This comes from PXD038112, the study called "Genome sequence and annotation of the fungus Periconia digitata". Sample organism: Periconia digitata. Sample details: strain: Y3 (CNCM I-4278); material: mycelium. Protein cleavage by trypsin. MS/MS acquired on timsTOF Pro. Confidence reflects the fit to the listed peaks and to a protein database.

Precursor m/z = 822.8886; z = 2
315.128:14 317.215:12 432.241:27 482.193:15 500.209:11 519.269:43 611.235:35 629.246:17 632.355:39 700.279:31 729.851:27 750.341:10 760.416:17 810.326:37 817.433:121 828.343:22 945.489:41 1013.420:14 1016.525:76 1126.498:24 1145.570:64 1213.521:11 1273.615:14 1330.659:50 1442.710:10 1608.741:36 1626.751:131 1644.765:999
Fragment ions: 317.215 = y3, 432.241 = y4, 519.269 = y5, 632.355 = y6, 760.416 = y7, 817.433 = y8, 945.489 = y9, 1016.525 = y10, 1145.570 = y11, 1273.615 = y12, 1330.659 = y13, 729.851 = y14 2+, 315.128 = b3, 500.209 = b5, 629.246 = b6, 700.279 = b7, 828.343 = b8, 1013.420 = b10, 1126.498 = b11, 1213.521 = b12, 482.193 = b5-H2O, 611.235 = b6-H2O, 810.326 = b8-H2O, 1644.765 = precursor
Call: EGQGQEAQGQLSDLGK
Assignment confidence: confident
Molecular formula: C66H109N21O28 | Calculated monoisotopic mass: 1643.7751 Da | Precursor mass error: -7.6 ppm | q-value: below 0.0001 | Source protein: CsbD-like domain-containing protein (PDIGIT_LOCUS5867, A0A9W4UBF5) | Residues: 122-137 | Protein's organism: Periconia digitata